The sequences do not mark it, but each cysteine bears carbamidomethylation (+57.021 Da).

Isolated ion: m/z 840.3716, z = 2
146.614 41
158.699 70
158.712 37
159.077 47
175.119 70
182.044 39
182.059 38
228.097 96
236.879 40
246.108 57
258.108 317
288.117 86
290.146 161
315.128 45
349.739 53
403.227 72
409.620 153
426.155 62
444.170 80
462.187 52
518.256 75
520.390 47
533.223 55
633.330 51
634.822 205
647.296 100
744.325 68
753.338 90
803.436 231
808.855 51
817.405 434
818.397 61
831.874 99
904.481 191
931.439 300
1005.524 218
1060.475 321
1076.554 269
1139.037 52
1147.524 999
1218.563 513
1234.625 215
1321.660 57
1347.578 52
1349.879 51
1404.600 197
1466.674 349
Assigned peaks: 159.077 = internal-TG, 175.119 = y1, 228.097 = internal-STG-H2O, 246.108 = internal-STG, 258.108 = b3-H2O, 288.117 = internal-TGE, 290.146 = y2, 315.128 = b4-H2O, 403.227 = y3, 444.170 = b5-H2O, 462.187 = b5, 518.256 = y4, 533.223 = b6, 647.296 = y5, 744.325 = y14-H2O^2+, 753.338 = y14^2+, 817.405 = y7, 831.874 = precursor-NH3^2+, 931.439 = y8, 1060.475 = y9, 1147.524 = y10, 1218.563 = y11, 1347.578 = y12, 1404.600 = y13
Peptide: SSTGEASENGLEDIDR (99%)
PTMs: none
Elemental formula: C65H106N20O32
Precursor mass error: +0.3 ppm
Organism: Homo sapiens

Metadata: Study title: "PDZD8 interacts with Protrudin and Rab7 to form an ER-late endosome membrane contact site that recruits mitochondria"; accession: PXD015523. Biological source: Homo sapiens. The sample: strain: HCT116; material: cells; treatment: DSP crosslinking; extract: immunoprecipitation, on-bead tryptic digest. Proteolysis: trypsin. The instrument used was Q Exactive Plus. Peaks come from MaxQuant's processed lists, in which most multiply charged fragments are given as 1+.